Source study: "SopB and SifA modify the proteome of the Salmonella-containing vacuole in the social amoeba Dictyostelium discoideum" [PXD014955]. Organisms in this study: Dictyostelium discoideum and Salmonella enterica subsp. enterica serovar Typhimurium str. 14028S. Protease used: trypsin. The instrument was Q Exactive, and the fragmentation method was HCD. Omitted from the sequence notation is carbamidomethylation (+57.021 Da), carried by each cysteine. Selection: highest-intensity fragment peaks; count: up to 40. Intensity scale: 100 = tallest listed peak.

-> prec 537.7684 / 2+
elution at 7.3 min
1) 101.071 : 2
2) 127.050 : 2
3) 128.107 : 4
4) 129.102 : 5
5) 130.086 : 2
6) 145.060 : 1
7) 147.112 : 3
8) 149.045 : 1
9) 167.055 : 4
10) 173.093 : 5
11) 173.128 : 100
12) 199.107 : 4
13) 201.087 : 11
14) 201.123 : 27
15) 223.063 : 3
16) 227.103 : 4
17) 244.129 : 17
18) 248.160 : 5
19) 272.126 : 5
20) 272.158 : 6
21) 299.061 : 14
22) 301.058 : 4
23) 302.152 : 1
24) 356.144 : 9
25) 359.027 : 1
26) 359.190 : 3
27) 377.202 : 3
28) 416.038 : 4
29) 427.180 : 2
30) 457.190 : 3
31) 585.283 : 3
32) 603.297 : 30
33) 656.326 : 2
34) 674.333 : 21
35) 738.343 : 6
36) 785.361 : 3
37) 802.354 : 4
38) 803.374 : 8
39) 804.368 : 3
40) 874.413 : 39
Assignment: SIAQ[Deamidated]APEETK - secure
Modifications: deamidation on Q4
Calculated monoisotopic mass: 1073.5241 Da
Taxon: Dictyostelium discoideum
Stretches of unproven order: S1-I2, P6-E7
Interpreted peaks:
1) 101.071 : 2 ?
2) 127.050 : 2 ?
3) 128.107 : 4 ?
4) 129.102 : 5 y1-18
5) 130.086 : 2 y1-17
6) 145.060 : 1 ?
7) 147.112 : 3 y1
8) 149.045 : 1 ?
9) 167.055 : 4 ?
10) 173.093 : 5 internal AQ[Deamidated]-28
11) 173.128 : 100 a2
12) 199.107 : 4 internal PE-28
13) 201.087 : 11 internal AQ[Deamidated]
14) 201.123 : 27 b2
15) 223.063 : 3 ?
16) 227.103 : 4 internal PE
17) 244.129 : 17 ?
18) 248.160 : 5 y2
19) 272.126 : 5 ?
20) 272.158 : 6 b3
21) 299.061 : 14 ?
22) 301.058 : 4 ?
23) 302.152 : 1 y5^2
24) 356.144 : 9 internal PEE
25) 359.027 : 1 ?
26) 359.190 : 3 y3-18
27) 377.202 : 3 y3
28) 416.038 : 4 ?
29) 427.180 : 2 internal Q[Deamidated]APE
30) 457.190 : 3 internal PEET
31) 585.283 : 3 y5-18
32) 603.297 : 30 y5
33) 656.326 : 2 y6-18
34) 674.333 : 21 y6
35) 738.343 : 6 ?
36) 785.361 : 3 y7-18
37) 802.354 : 4 ?
38) 803.374 : 8 y7
39) 804.368 : 3 ?
40) 874.413 : 39 y8